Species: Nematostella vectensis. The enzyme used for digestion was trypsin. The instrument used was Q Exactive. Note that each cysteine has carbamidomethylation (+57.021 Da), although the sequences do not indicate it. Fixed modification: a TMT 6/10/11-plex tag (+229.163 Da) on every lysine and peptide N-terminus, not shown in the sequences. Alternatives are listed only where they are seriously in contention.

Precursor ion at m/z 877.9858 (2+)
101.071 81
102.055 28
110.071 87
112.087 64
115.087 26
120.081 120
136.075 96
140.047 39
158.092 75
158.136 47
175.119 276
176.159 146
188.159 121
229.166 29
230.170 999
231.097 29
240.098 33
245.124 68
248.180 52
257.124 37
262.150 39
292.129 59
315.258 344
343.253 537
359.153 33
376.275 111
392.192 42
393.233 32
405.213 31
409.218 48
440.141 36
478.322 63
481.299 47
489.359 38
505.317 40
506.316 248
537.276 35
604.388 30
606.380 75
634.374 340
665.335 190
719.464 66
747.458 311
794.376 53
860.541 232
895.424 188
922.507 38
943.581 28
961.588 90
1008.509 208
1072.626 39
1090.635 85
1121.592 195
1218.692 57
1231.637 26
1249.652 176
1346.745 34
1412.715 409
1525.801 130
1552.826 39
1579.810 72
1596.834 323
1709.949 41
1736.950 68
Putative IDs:
* LYQLITEQQFSR - 0.99
PTMs: only the fixed ones | Theoretical neutral mass: 1753.9566 Da | Bond coverage: 11 of 11 | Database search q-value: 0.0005 | Source protein: Dynein axonemal heavy chain 2 (NEMVEDRAFT_v1g173194, A7SQG6) | Taxon: Nematostella vectensis | Measured neutral mass: 1753.957 Da | Order not shown by the fragments: none
Assigned peaks: 101.07 Q immonium | 102.06 E immonium | 112.09 R-NH3 immonium | 120.08 F immonium | 136.08 Y immonium | 158.09 y1-NH3+ | 175.12 y1+ | 230.17 intact tag | 231.10 TE internal | 245.12 y2-NH3+ | 257.12 QQ internal | 262.15 y2+ | 292.13 YQ internal | 315.26 a1+ | 343.25 b1+ | 359.15 TEQ internal | 392.19 y3-NH3+ | 405.21 YQL internal | 409.22 y3+ | 478.32 a2+ | 506.32 b2+ | 537.28 y4+ | 606.38 a3+ | 634.37 b3+ | 665.34 y5+ | 719.46 a4+ | 747.46 b4+ | 794.38 y6+ | 860.54 b5+ | 895.42 y7+ | 943.58 b6-H2O+ | 961.59 b6+ | 1008.51 y8+ | 1072.63 b7-H2O+ | 1090.64 b7+ | 1121.59 y9+ | 1218.69 b8+ | 1231.64 y10-H2O+ | 1249.65 y10+ | 1346.75 b9+ | 1412.72 y11+